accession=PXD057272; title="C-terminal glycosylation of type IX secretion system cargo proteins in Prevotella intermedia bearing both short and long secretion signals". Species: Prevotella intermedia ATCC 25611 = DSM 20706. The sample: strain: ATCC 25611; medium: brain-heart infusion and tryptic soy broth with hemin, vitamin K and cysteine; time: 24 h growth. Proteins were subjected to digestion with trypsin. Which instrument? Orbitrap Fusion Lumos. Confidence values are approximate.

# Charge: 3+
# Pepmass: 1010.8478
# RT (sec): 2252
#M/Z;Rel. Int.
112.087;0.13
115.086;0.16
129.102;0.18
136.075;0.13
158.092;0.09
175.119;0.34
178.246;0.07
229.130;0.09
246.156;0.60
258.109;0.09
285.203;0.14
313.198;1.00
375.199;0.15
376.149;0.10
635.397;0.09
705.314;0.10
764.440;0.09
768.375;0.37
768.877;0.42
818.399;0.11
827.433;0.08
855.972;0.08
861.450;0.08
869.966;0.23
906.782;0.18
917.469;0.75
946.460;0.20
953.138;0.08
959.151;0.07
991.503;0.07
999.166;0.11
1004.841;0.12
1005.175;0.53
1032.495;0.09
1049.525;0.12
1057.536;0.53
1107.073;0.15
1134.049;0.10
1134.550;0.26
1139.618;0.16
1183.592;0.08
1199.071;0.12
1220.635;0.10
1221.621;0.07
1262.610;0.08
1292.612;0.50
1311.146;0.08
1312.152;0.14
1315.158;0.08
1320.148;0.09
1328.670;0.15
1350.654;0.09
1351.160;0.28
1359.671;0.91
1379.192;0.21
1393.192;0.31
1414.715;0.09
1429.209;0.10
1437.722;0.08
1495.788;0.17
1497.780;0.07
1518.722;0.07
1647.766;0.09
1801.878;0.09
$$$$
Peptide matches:
1) GVRPPKEFVEQVESRPYDVLNSEEAR - almost certain
Modified residues: none
Chemical formula: C132H208N38O44
Precursor error: +0.3 ppm
Matched intensity: 86%
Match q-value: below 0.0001
Assignments: b3 = 313.198, y23^2 = 1359.671, y8 = 917.469, y2 = 246.156, b18^2 = 1057.536, precursor-NH3^3 = 1005.175, y11 = 1292.612, y13^2 isotope = 768.877, y13^2 = 768.375, y1 = 175.119, b24^2 = 1393.192, y23-NH3^2 = 1351.160, y19^2 isotope = 1134.550, b15^2 = 869.966, y16^2 = 946.460, y23^3 = 906.782, a2 = 129.102, b13 = 1495.788, b10 = 1139.618, b23^2 = 1328.670, y3 = 375.199, b19^2 = 1107.073, a3 = 285.203, imm(R-NH3) = 112.087, imm(Y) = 136.075, precursor-H2O^3 = 1004.841, y7 = 818.399, y19^2 = 1134.049, y24-NH3^2 = 1429.209, PYD internal = 376.149, b21^2 = 1220.635, y6 = 705.314, y2-NH3 = 229.130, b7 = 764.440, y9 = 1032.495, y14-NH3 = 1647.766, y1-NH3 = 158.092, b6 = 635.397, EQ internal = 258.109, y23-H2O^2 = 1350.654, b23-NH3^2 = 1320.148, b15-NH3^2 = 861.450, y21^2 = 1262.610, y24^2 = 1437.722, y22^2 = 1311.146, y13-NH3 = 1518.722, b17-NH3^2 = 991.503